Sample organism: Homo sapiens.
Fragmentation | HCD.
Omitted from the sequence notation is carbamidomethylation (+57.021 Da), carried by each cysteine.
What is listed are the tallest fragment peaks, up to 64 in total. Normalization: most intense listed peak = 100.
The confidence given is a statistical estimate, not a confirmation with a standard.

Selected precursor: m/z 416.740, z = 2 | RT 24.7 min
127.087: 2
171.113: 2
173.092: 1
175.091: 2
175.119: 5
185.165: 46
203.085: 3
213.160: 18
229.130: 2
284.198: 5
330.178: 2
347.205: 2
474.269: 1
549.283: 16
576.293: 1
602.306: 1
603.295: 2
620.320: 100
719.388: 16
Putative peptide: IVAMATAR (99%)
Modifications: none
Formula: C35H65N11O10S
Intensity explained: 98%
Species: Homo sapiens
Order not fixed by the main ion series: M4-A5, T6-A7
Peak annotations: y_1 = 175.119; y_3 = 347.205; y_5 = 549.283; y_6 = 620.320; y_7 = 719.388; b_2 = 213.160; b_3 = 284.198; y_2-NH3 = 229.130; y_3-NH3 = 330.178; y_6-H2O = 602.306; y_6-NH3 = 603.295; a_2 = 185.165; internal VA = 171.113; internal AT = 173.092; internal AM-CO = 175.091; internal AM = 203.085